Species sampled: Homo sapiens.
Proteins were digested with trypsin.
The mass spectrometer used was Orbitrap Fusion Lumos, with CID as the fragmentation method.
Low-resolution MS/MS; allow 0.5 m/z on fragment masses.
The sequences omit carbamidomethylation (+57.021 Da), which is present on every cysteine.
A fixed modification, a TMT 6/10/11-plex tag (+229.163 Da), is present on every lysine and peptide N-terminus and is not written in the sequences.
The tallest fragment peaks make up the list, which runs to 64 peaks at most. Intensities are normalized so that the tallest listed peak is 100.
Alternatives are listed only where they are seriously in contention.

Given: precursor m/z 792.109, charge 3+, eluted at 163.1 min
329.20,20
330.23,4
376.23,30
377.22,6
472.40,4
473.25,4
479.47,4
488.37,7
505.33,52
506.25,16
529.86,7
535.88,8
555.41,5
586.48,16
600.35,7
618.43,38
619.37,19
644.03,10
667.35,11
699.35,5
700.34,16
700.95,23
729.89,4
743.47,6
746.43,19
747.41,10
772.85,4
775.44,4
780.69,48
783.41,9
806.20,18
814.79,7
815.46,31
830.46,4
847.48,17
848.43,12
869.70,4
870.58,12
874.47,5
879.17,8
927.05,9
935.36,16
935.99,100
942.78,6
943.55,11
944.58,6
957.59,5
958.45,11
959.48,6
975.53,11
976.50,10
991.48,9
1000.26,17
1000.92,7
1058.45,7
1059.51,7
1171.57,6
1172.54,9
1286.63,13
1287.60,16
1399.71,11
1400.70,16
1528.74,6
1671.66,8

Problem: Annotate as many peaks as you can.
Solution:
329.20  b1
376.23  y1
377.22  y1 iso1
505.33  y2
506.25  y2 iso1
529.86  b8++
555.41  b3
586.48  b9++
600.35  y3-H2O
618.43  y3
619.37  y3 iso1
644.03  b10++
700.34  b11++
743.47  b5
746.43  y4
747.41  y4 iso1
772.85  y11++
814.79  b13++
847.48  y5
848.43  y5 iso1
879.17  b14++
935.99  b15++
943.55  b7
944.58  b7 iso1
957.59  y6-H2O
958.45  y6-NH3
959.48  y6-NH3 iso1
975.53  y6
991.48  b16-H2O++ or b16-NH3++
1000.26  b16++
1058.45  b8
1171.57  b9
1286.63  b10
1399.71  b11

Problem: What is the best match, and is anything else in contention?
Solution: VPETSSLDLDIQTQLEK
Chance of being right: 99%
Lower-ranked matches: -

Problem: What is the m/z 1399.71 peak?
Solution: m/z 1399.71 corresponds to b11, i.e. the first 11 residues (VPETSSLDLDI), charge 1+.

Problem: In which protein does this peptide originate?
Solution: PEX5-related protein (PEX5L, Q8IYB4), residues 160 to 176.

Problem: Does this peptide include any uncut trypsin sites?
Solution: Zero missed sites.

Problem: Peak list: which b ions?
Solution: b1, b3, b5, b7, b8, b9, b10, b11, b13, b14, b15 and b16.